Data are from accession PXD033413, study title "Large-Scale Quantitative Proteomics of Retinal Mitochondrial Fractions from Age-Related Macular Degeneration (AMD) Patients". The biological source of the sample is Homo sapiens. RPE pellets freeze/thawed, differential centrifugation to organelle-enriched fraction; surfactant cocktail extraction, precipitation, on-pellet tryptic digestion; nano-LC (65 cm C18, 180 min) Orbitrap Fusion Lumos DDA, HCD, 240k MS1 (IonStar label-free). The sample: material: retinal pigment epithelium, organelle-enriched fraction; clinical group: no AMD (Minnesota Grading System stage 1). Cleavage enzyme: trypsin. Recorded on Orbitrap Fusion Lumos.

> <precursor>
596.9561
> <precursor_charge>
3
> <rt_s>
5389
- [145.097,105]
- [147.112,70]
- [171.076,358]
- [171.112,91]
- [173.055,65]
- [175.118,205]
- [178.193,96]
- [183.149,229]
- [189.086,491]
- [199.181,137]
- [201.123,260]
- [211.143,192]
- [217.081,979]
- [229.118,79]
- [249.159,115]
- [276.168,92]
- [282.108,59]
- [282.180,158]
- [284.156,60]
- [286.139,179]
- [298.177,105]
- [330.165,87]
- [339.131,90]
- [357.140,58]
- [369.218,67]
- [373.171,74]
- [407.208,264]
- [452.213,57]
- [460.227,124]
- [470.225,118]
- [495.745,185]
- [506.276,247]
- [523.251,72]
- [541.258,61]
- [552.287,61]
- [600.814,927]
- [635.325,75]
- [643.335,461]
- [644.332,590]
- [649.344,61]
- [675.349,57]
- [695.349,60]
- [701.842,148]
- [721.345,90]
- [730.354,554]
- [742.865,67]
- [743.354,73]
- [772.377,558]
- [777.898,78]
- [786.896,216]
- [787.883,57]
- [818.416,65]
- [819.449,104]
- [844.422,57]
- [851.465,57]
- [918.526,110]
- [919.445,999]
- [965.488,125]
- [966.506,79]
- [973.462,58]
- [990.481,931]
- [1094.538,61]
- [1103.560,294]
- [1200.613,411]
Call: TDLGDSPLAFEHVMTR (99%)
Molecular formula: C77H121N21O26S | Error: -2.7 ppm | Bond coverage: 14 of 15 | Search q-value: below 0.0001 | Protein match: Sortilin-related receptor (SORL1, Q92673) | Position in protein: 1824-1839 | Measured neutral mass: 1787.846 Da
Marked peaks:
m/z 175.118: y1
m/z 276.168: y2
m/z 407.208: y3
m/z 506.276: y4
m/z 643.335: y5
m/z 772.377: y6
m/z 919.445: y7
m/z 460.227: y7 2+
m/z 990.481: y8
m/z 495.745: y8 2+
m/z 1103.560: y9
m/z 552.287: y9 2+
m/z 1200.613: y10
m/z 600.814: y10 2+
m/z 644.332: y11 2+
m/z 701.842: y12 2+
m/z 730.354: y13 2+
m/z 786.896: y14 2+
m/z 217.081: b2
m/z 330.165: b3
m/z 973.462: y8-NH3
m/z 635.325: y11-H2O 2+
m/z 721.345: y13-H2O 2+
m/z 777.898: y14-H2O 2+
m/z 189.086: a2
m/z 171.112: internal LG
m/z 173.055: internal GD
m/z 183.149: internal PL-CO
m/z 201.123: internal DL-CO
m/z 211.143: internal PL
m/z 229.118: internal DL
m/z 282.180: internal PLA
m/z 286.139: internal DLG
m/z 298.177: internal SPL
m/z 357.140: internal GDSP
m/z 373.171: internal LGDS
m/z 695.349: internal PLAFEH